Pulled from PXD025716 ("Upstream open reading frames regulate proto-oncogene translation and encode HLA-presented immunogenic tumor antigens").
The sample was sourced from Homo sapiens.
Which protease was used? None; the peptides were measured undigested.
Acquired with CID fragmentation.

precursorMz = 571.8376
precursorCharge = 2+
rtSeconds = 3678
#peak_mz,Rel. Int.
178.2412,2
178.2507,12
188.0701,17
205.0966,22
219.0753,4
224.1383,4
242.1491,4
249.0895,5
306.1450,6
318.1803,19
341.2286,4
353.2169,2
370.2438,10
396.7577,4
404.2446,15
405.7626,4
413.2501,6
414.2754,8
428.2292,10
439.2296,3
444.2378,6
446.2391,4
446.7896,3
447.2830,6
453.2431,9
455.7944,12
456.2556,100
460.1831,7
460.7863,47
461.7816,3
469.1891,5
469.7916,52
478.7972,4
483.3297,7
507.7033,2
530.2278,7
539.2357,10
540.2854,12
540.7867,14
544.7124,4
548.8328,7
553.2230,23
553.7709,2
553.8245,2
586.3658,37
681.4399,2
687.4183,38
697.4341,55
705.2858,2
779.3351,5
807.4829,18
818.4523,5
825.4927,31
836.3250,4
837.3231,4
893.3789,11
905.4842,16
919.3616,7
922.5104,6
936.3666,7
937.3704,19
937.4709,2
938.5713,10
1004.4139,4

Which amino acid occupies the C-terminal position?
W = tryptophan.

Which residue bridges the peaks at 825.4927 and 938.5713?
They sit 113.0786 apart, and that matches leucine or isoleucine (L/I) (residue mass 113.0841).

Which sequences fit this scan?
* RLADLKQLW: 99%

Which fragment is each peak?
205.10 [y1], 242.15 [int(QL)], 318.18 [y2], 341.23 [b3], 370.24 [int(LKQ)], 404.24 [b7-H2O^2], 413.25 [b7^2], 428.23 [y3-H2O], 439.23 [b4-NH3], 446.24 [y3], 456.26 [b4], 460.79 [b8-H2O^2], 469.79 [b8^2], 483.33 [int(LKQL)], 687.42 [y5], 697.43 [b6], 807.48 [b7-H2O], 825.49 [b7], 938.57 [b8]

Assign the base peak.
The peak at m/z 456.2556 comes from b4, that is, the first 4 residues (RLAD), charge 1+.